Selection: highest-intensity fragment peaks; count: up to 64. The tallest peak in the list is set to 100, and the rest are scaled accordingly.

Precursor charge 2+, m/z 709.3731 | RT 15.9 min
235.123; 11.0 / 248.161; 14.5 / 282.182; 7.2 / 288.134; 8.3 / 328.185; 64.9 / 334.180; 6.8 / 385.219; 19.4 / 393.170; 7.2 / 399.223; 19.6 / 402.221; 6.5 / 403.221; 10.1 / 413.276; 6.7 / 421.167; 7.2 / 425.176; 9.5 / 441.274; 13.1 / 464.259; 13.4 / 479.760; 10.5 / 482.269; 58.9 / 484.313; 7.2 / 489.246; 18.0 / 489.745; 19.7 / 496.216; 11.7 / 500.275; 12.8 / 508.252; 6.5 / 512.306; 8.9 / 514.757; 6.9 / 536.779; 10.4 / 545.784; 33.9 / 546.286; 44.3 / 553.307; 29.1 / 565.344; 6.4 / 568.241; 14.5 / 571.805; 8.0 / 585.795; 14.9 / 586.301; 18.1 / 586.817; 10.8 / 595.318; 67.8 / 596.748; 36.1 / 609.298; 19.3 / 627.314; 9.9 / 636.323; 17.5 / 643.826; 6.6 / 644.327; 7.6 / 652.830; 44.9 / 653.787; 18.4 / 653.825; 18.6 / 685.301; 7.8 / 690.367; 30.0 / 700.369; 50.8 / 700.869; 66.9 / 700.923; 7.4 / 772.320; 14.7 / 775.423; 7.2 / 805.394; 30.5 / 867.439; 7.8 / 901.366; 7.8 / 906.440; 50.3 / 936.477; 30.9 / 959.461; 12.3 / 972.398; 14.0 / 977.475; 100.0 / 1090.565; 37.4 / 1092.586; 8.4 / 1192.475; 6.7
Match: IDVIATDHAPHTK
Match probability: 0.99
PTMs: none; Theoretical neutral mass: 1416.7361 Da; Precursor error: -3.2 ppm; Matched intensity: 75%; Backbone bonds with an ion: 12 of 12; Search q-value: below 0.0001; Order not fixed by the main ion series: none
Matched peaks: 248.161 is y2; 328.185 is b3; 385.219 is y3; 399.223 is internal-DVIA; 413.276 is a4; 425.176 is internal-ATDH; 441.274 is b4; 464.259 is y4-H2O; 482.269 is y4; 484.313 is a5; 489.246 is y9²⁺; 489.745 is y9²⁺ iso1; 512.306 is b5; 536.779 is y10-H2O²⁺; 545.784 is y10²⁺; 546.286 is y10²⁺ iso1; 553.307 is y5; 585.795 is b11²⁺; 586.301 is b11²⁺ iso1; 595.318 is y11²⁺; 627.314 is b12-H2O²⁺; 636.323 is b12²⁺; 643.826 is y12-H2O²⁺; 644.327 is y12-NH3²⁺; 652.830 is y12²⁺; 690.367 is y6; 700.369 is prec-H2O²⁺; 700.869 is prec-NH3²⁺; 805.394 is y7; 906.440 is y8; 936.477 is b9; 959.461 is y9-H2O; 977.475 is y9; 1090.565 is y10

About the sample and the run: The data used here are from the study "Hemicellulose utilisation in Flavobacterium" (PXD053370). Sample from Flavobacterium sp. F52. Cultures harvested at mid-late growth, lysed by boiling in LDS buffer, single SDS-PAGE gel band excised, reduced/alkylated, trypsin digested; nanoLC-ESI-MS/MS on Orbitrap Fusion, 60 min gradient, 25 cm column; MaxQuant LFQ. Conditions of this sample: strain: DSM2064 (UW101); material: whole cells; medium: minimal A medium with xyloglucan. Protease: trypsin. For these measurements the instrument was Orbitrap Fusion.